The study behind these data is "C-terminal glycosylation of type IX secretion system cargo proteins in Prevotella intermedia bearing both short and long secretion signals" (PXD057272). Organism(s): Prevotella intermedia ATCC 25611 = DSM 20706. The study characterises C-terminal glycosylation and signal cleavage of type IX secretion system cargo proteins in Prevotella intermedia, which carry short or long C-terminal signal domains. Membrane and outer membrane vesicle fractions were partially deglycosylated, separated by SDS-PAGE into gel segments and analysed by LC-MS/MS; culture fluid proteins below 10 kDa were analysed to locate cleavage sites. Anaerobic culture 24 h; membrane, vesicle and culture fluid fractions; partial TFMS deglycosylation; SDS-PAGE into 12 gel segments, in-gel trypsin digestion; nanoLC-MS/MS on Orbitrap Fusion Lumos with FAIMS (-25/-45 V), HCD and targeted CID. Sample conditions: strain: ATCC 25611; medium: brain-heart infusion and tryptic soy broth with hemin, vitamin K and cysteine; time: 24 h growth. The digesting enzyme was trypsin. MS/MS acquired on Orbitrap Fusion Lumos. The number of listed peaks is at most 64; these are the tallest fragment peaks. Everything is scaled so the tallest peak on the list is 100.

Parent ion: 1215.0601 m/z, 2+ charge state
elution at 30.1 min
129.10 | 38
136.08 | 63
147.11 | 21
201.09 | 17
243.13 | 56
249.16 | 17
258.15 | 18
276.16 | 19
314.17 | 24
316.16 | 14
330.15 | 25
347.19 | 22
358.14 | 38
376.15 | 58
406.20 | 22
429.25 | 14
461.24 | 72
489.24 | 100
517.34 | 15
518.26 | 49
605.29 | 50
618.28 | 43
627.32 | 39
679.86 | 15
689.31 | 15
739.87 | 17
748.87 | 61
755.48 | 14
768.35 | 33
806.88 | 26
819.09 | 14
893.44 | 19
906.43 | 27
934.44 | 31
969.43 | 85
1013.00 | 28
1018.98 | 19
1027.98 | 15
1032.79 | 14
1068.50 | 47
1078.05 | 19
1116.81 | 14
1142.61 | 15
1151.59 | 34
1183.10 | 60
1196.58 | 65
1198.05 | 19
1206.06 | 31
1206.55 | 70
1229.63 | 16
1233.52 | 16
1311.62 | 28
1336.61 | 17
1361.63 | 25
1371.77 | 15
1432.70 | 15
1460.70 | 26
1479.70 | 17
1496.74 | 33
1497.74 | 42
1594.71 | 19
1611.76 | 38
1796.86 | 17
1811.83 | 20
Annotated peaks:
- 147.11: y1 +K
- 276.16: y2 +E
- 347.19: y3 +A
- 461.24: y4 +N
- 518.26: y5 +G
- 605.29: y6 +S
- 768.35: y7 +Y
- 969.43: y9 +SN
- 1068.50: y10 +V
- 1196.58: y11 +K
- 1311.62: y12 +D
- 1496.74: y14 +GK
- 748.87: y14++
- 1361.63: b12
- 1460.70: b13 +V
- 129.10: y1-H2O
- 258.15: y2-H2O
- 1479.70: y14-NH3
- 739.87: y14-H2O++
- 376.15: b3-H2O
- 489.24: b4-H2O
- 618.28: b5-H2O
- 689.31: b6-H2O
- 1432.70: a13
- 1206.06: precursor-H2O++
- 1206.55: precursor-NH3++
- 201.09: int EA
- 243.13: int LE
- 314.17: int LEA
- 406.20: int YLE
- 429.25: int GKDK
- 136.08: imm(Y)
- 1497.74: y14 isotope
Likeliest peptide: ETYLEAEN(-nh3)GKDKVSNYSGNAEK, favoured